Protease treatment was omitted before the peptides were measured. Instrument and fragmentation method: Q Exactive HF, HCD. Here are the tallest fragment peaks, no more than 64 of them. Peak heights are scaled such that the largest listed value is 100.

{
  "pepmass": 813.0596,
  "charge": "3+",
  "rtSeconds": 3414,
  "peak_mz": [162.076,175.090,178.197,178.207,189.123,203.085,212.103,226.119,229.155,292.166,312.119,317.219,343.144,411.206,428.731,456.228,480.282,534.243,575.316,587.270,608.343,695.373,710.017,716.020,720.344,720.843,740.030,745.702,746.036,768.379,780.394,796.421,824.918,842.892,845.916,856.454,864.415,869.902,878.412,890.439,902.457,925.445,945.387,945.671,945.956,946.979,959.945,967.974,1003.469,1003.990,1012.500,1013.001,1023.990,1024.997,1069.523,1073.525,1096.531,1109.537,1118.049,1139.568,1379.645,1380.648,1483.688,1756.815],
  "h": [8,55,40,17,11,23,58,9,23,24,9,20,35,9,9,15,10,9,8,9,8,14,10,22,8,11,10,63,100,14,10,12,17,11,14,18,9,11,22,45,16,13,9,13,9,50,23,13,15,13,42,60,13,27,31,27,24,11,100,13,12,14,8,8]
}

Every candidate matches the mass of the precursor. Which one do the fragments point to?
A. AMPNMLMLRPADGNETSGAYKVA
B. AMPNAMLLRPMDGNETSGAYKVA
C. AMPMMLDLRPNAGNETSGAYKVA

A, sequence AMPNMLMLRPADGNETSGAYKVA. Series b and y, matched ions: 16 for A, 12 for B and 12 for C.

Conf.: confident, 99%
Ion assignments: 175.090: a2, 189.123: y2, 203.085: b2, 317.219: y3, 343.144: int MPN, 456.228: int PNML, 480.282: y4, 587.270: int PNMLM, 608.343: y6, 695.373: y7, 745.702: y21 3+, 746.036: y21 3+ 13C, 768.379: y15 2+, 796.421: y8, 824.918: y16 2+, 890.439: y17 2+, 946.979: y18 2+, 1003.990: y19-NH3 2+, 1012.500: y19 2+, 1013.001: y19 2+ 13C, 1069.523: y20 2+, 1096.531: y11, 1109.537: y21-NH3 2+, 1118.049: y21 2+, 1379.645: y14, 1380.648: b13-H2O